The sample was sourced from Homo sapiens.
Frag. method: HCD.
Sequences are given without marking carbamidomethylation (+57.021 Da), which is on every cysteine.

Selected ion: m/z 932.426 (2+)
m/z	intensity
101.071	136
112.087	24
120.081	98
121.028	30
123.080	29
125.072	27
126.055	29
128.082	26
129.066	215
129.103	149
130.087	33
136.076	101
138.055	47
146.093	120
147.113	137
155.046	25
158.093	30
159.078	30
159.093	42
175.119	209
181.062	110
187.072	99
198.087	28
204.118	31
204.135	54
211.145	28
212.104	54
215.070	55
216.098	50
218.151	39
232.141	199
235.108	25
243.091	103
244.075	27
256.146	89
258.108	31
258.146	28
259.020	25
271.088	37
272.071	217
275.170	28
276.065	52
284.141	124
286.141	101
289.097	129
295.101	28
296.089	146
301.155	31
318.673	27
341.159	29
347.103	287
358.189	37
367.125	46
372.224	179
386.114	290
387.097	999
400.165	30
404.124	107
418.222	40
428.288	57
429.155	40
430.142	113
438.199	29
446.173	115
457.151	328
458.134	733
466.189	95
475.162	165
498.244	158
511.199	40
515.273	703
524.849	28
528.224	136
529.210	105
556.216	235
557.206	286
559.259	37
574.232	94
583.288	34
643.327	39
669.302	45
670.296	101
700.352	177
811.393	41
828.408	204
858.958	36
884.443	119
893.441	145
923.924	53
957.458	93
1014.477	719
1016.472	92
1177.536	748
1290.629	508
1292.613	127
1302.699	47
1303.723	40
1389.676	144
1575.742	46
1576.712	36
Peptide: QCDAVLYGEQGQPWGR
Conf.: 99%
Other candidates: none
Mods: only the fixed ones
Chemical formula: C80H118N24O26S
Share of listed intensity explained: 72%
Bonds covered: 14 of 15
From protein: Integrin alpha-M (ITGAM, P11215)
Location: 504-519
What each peak is: a1 (101.071), immonium R-NH3 (112.087), immonium Y (136.076), y1-NH3 (158.093), internal-DA-CO (159.078), immonium W (159.093), y1 (175.119), internal-DA (187.072), y2 (232.141), internal-PW-CO (256.146), internal-EQ (258.108), b2-H2O (271.088), b2-NH3 (272.071), internal-CD (276.065), internal-PW (284.141), internal-DAV (286.141), b2 (289.097), internal-PWG (341.159), internal-CDA (347.103), b3-H2O (386.114), b3-NH3 (387.097), b3 (404.124), y3 (418.222), internal-CDAV (446.173), b4-H2O (457.151), b4-NH3 (458.134), b4 (475.162), y4-NH3 (498.244), y4 (515.273), b5-H2O (556.216), b5-NH3 (557.206), b5 (574.232), y5 (643.327), b6-H2O (669.302), b6-NH3 (670.296), y6 (700.352), y7-NH3 (811.393), y7 (828.408), precursor-NH3(2+) (923.924), y8 (957.458), y9 (1014.477), y10 (1177.536), y11 (1290.629), y12 (1389.676), y14 (1575.742)